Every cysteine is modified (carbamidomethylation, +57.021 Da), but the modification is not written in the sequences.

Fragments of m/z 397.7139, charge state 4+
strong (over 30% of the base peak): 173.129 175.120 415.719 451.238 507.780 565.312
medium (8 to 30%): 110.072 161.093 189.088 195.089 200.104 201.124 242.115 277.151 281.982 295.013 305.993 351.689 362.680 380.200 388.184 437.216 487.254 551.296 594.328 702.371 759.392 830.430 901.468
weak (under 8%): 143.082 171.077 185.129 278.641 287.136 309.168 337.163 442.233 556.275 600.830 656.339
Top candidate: TSAQVSLAAGHKFDR
Est. probability: 99%
PTMs: none; Theoretical neutral mass: 1586.8165 Da; Precursor error: +6.3 ppm; Explained intensity: 87%; Backbone bonds with an ion: 11 of 14; Stretches of unproven order: T1-S2, A3-Q4, F13-D14
Peak identities: 110.072 (imm(H)), 143.082 (internal AA), 161.093 (a2), 171.077 (b2-H2O), 173.129 (internal SL-CO), 175.120 (y1), 185.129 (internal LA), 189.088 (b2), 195.089 (internal GH), 200.104 (internal AQ), 201.124 (internal SL), 242.115 (b3-H2O), 287.136 (internal SAQ), 337.163 (internal AAGH), 351.689 (y5^2+), 380.200 (y6^2+), 388.184 (b4), 415.719 (y7^2+), 437.216 (y3), 442.233 (y8-H2O^2+), 451.238 (y8^2+), 487.254 (b5), 507.780 (y9^2+), 551.296 (y10^2+), 556.275 (b6-H2O), 565.312 (y4), 600.830 (y11^2+), 702.371 (y5), 759.392 (y6), 830.430 (y7), 901.468 (y8)

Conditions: The material is from Homo sapiens. The protease here was trypsin. Fragmented by HCD.